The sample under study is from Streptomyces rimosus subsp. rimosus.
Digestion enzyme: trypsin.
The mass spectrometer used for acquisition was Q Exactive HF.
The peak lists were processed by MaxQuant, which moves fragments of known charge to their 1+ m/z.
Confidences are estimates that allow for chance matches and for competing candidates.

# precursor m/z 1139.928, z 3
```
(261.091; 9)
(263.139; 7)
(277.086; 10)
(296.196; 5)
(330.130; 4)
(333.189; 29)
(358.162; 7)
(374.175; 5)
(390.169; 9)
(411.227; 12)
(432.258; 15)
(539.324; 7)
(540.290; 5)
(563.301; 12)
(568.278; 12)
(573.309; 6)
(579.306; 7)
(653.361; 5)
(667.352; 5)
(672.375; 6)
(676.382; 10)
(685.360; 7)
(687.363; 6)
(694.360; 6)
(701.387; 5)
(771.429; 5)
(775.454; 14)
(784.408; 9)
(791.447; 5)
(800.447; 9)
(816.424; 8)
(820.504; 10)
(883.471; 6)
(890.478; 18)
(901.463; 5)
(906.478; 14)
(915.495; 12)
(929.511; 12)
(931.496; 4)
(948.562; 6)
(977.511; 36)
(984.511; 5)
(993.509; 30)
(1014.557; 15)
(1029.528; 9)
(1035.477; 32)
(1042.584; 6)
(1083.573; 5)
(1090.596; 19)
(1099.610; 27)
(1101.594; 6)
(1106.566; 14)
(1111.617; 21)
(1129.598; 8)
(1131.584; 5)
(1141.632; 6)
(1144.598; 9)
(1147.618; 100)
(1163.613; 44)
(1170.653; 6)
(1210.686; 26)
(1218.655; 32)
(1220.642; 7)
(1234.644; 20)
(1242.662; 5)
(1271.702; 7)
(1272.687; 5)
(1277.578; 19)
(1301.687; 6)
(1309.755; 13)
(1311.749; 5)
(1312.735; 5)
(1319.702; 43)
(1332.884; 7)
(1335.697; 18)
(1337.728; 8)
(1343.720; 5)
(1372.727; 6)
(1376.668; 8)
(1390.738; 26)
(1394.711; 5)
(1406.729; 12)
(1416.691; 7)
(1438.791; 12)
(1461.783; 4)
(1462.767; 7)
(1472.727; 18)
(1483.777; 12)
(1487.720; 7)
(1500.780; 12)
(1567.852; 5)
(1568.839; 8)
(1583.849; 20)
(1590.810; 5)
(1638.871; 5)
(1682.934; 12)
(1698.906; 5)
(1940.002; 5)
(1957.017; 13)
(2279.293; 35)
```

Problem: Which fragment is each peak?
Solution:
333.189  y3 +TGR
432.258  y4 +V
563.301  y5 +M
676.382  y6 +L
775.454  y7 +V
890.478  y8 +D
977.511  y9 +S
1090.596  y10 +L
1147.618  y11 +G
1218.655  y12 +A
1319.702  y13 +T
1390.738  y14 +A
1461.783  y15 +A
1590.810  y16 +E
277.086  b2 +EM[Oxidation]
390.169  b3 +L
685.360  b6 +PVV
1337.728  b12
1500.780  b13 +Y
1698.906  b15 +VV
1957.017  b17 +EE
1129.598  y11-H2O
1301.687  y13-H2O
1372.727  y14-H2O
687.363  y14-NH3 2+
901.463  y18-NH3 2+
568.278  b5-H2O
667.352  b6-H2O
296.196  int. PVV
330.130  int. EEA
358.162  int. VEE
411.227  int. PVVD
539.324  int. PVVDK
573.309  int. PAIQY
672.375  int. PAIQYV

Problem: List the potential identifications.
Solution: EM[Oxidation]LPVVDKPAIQYVVEEAATAGLSDVLMVTGR
Estimated confidence: near certain, 98%